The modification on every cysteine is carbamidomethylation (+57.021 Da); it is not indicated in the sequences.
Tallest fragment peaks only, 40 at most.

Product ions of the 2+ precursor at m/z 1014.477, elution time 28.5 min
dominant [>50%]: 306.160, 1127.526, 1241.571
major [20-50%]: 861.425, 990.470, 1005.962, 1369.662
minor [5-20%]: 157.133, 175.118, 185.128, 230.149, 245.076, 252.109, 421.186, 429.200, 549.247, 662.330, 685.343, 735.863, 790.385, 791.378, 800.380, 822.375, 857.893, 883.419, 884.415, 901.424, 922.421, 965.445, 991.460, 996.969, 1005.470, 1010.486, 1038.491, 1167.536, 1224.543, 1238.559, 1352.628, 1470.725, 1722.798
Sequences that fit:
1) ALEDETKNHEAQIQDMR - 99%
Modifications: none | Formula: C82H134N26O32S | Theoretical neutral mass: 2026.9378 Da | Backbone bonds with an ion: 15 of 16 | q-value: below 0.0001 | Source protein: Myosin-10 (Myh10, Q61879) | Residues: 1182-1198 | Taxon: Mus musculus | Precursor neutral mass: 2026.939 Da
Ions assigned:
  157.133 a2
  175.118 y1
  185.128 b2
  230.149 internal TK
  245.076 internal ED
  252.109 internal NH
  306.160 y2
  421.186 y3
  429.200 b4
  549.247 y4
  662.330 y5
  685.343 y11 2+
  735.863 y12 2+
  790.385 y6
  791.378 y13-H2O 2+
  800.380 y13 2+
  857.893 y14 2+
  861.425 y7
  883.419 b8-H2O
  884.415 b8-NH3
  901.424 b8
  922.421 y15 2+
  990.470 y8
  1005.470 parent-H2O 2+
  1005.962 parent-NH3 2+
  1010.486 a9
  1038.491 b9
  1127.526 y9
  1167.536 b10
  1224.543 y10-NH3
  1238.559 b11
  1241.571 y10
  1352.628 y11-NH3
  1369.662 y11
  1470.725 y12
  1722.798 b15

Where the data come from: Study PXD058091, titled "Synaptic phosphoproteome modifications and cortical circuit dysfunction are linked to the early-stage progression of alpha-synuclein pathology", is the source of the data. Sample organism: Mus musculus. Sample details: strain: C57; material: sensorimotor cortex homogenate; treatment: alpha-synuclein preformed fibrils; time: 3 months post-injection; extract: phosphopeptide enrichment (PolyMAC). Digestion: trypsin. Instrument: Orbitrap Fusion Lumos (fragmentation by HCD).